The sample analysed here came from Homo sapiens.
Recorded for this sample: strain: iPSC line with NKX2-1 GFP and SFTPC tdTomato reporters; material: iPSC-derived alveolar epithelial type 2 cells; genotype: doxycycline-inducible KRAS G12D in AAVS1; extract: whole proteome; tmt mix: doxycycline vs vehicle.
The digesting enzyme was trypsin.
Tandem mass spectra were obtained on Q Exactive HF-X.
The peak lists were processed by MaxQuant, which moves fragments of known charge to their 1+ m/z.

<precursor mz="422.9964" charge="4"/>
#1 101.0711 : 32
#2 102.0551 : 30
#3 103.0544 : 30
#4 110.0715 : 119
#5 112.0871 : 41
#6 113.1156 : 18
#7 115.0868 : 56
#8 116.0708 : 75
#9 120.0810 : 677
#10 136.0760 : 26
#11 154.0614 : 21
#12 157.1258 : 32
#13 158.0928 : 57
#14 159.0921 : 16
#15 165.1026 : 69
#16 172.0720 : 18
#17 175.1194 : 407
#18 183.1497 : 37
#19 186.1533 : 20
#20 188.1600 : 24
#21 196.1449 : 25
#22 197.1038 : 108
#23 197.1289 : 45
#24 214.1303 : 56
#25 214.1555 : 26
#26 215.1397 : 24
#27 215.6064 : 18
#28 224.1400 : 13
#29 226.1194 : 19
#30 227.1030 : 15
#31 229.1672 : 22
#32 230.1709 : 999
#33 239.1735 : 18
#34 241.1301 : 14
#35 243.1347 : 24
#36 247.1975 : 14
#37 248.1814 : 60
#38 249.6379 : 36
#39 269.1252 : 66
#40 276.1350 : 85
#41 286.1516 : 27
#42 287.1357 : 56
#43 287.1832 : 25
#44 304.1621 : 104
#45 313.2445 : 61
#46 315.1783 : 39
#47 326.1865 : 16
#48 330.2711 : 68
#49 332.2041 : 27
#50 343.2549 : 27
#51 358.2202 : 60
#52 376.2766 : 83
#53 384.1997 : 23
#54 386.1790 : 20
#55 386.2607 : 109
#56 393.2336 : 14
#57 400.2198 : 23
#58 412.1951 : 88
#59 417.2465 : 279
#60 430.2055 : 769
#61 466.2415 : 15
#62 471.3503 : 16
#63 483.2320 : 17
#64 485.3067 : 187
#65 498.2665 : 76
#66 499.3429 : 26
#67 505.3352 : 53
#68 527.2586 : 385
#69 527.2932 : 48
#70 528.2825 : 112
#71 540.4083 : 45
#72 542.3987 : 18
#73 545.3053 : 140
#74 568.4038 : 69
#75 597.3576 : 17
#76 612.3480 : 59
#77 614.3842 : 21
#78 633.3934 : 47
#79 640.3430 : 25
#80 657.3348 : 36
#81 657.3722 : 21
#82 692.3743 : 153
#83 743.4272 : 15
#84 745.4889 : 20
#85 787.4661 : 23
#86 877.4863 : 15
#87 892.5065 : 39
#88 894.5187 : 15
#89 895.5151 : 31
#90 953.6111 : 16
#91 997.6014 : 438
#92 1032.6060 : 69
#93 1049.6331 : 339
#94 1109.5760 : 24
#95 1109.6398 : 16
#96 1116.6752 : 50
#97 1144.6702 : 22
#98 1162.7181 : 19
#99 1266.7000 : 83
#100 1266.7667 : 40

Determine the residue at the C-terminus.
The residue is arginine (R).

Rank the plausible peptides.
GRTDPLK(tmt)FQIER
Estimated confidence: 0.99

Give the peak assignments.
101.0711 is immonium Q; 102.0551 is immonium E; 112.0871 is immonium R-NH3; 120.0810 is immonium F; 158.0928 is b3²⁺; 175.1194 is y1; 197.1038 is b2-NH3; 214.1303 is b2; 215.1397 is internal IE-CO; 215.6064 is b4²⁺; 230.1709 is intact tag; 243.1347 is internal IE; 276.1350 is internal FQ; 286.1516 is y2-H2O; 287.1357 is y2-NH3; 287.1832 is a3; 304.1621 is y2; 315.1783 is b3; 400.2198 is y3-NH3; 412.1951 is b4-H2O; 417.2465 is y3; 430.2055 is b4; 471.3503 is internal LK(tmt); 505.3352 is internal K(tmt)F; 527.2586 is b5; 527.2932 is y4-H2O; 528.2825 is y4-NH3; 545.3053 is y4; 568.4038 is internal PLK(tmt); 612.3480 is a6; 633.3934 is internal K(tmt)FQ; 640.3430 is b6; 692.3743 is y5; 997.6014 is b7; 1032.6060 is y6-NH3; 1049.6331 is y6; 1116.6752 is a8; 1144.6702 is b8; 1162.7181 is y7

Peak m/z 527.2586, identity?
Ion b5 is the peak at m/z 527.2586: the first 5 residues (GRTDP), charge 1+.

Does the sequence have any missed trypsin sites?
Missed sites: 2, after R2 and K7.

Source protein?
Large ribosomal subunit protein bL19m (MRPL19, P49406), residues 85 to 96.

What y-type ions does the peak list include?
y1, y2, y3, y4, y5, y6 and y7.